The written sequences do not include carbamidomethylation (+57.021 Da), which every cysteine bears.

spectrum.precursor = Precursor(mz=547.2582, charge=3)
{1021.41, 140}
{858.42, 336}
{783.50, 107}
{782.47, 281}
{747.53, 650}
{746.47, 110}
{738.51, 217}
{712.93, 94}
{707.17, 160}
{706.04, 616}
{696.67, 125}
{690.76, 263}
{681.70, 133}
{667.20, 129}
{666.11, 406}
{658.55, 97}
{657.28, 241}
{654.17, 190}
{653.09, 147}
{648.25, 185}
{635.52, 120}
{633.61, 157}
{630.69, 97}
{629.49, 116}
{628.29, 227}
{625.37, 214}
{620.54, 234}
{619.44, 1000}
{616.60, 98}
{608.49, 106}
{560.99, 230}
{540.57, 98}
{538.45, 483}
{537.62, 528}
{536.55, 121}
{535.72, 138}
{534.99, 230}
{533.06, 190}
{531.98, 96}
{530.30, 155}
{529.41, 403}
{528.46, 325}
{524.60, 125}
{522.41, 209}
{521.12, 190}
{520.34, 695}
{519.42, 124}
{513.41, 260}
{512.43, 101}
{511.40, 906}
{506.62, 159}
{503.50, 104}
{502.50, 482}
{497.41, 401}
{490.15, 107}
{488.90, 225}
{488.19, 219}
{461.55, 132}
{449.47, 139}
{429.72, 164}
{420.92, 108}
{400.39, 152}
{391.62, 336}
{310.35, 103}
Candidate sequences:
- RNELDDDYVEMLK (confidence 99%)
Modifications: none; Intensity explained: 47%; Bond coverage: 9 of 12; Protein match: SPARC/Testican calcium-binding domain-containing protein (CGI_10005088, K1PSI4); Location: 185-197; Protein's organism: Magallana gigas; Observed mass: 1638.753 Da; Residues whose order the peaks leave open: R1-L4
Peak labels: y5+ 619.44, b8++ 511.40, y4+ 520.34, b12++ 747.53, b8-H2O++ 502.50, y6++ 391.62, b7+ 858.42, y6+ 782.47, b11++ 690.76, b4+ 513.41, y5+ isotope 620.54, b9++ 560.99, b5+ 628.29, b12-H2O++ 738.51, b10++ 625.37, b7++ 429.72, b8+ 1021.41, y7++ 449.47, b5+ isotope 629.49, b7-H2O++ 420.92, y6+ isotope 783.50, y5++ 310.35

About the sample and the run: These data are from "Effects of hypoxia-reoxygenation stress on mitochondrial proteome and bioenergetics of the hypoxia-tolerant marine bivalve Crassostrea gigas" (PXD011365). The analysed material came from Magallana gigas. Conditions of this sample: material: gill mitochondria; extract: phosphoprotein-enriched mitochondrial proteins. For digestion, trypsin was used. Precursor fragmentation: CID. Fragments were measured at unit resolution, so match them within 0.5 m/z.